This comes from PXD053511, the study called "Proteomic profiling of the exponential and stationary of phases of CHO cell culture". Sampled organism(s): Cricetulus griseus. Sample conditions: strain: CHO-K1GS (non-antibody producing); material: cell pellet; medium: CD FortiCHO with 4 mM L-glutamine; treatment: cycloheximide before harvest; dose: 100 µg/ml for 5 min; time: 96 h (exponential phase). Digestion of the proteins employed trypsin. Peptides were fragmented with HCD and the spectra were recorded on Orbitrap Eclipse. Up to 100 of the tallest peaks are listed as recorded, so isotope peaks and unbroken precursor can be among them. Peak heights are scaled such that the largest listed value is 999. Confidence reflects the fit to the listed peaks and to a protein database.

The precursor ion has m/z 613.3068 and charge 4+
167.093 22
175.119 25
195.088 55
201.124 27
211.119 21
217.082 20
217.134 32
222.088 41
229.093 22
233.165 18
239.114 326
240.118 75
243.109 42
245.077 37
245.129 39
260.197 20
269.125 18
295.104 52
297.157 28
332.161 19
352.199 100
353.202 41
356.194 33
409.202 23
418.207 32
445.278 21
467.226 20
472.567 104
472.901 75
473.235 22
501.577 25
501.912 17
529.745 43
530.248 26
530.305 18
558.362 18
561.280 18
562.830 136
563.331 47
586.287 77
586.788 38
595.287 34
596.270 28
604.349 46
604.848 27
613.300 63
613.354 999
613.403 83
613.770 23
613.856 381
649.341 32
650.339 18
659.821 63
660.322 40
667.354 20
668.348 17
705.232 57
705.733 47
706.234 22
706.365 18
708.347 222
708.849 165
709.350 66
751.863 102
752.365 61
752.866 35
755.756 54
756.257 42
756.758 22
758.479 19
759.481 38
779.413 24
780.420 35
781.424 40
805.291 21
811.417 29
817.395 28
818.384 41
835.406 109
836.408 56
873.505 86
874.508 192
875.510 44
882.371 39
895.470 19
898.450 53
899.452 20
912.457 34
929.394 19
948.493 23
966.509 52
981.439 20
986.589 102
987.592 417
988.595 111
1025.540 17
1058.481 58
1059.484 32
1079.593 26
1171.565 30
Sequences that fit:
1) QQHALAGEISPFLC[+57.0215]SGSHQVQR - almost certain
Mass error: +2.5 ppm
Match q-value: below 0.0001
Measured neutral mass: 2449.198 Da
Matched peaks: 175.119: y1; 530.305: y4; 811.417: y7; 898.450: y8; 1058.481: y9; 529.745: y9++; 1171.565: y10; 586.287: y10++; 659.821: y11++; 708.347: y12++; 472.567: y12+++; 751.863: y13++; 501.577: y13+++; 649.341: b6; 706.365: b7; 835.406: b8; 418.207: b8++; 948.493: b9; 239.114: b2-H2O; 561.280: b5-NH3; 817.395: b8-H2O; 818.384: b8-NH3; 409.202: b8-H2O++; 332.161: int(SPF); 356.194: int(QVQ); 240.118: b2-H2O 13C; 472.901: y12+++ 13C; 473.235: y12+++ 13C2; 501.912: y13+++ 13C; 530.248: y9++ 13C; 586.788: y10++ 13C; 650.339: b6 13C; 660.322: y11++ 13C; 708.849: y12++ 13C; 709.350: y12++ 13C2; 752.365: y13++ 13C; 752.866: y13++ 13C2; 836.408: b8 13C; 899.452: y8 13C; 1059.484: y9 13C
Likely interfering peptide: THIDTVINALK (2+, m/z 612.85): 260.197: y2; 352.199: b3; 445.278: y4; 467.226: b4; 558.362: y5; 758.479: y7; 873.505: y8; 986.589: y9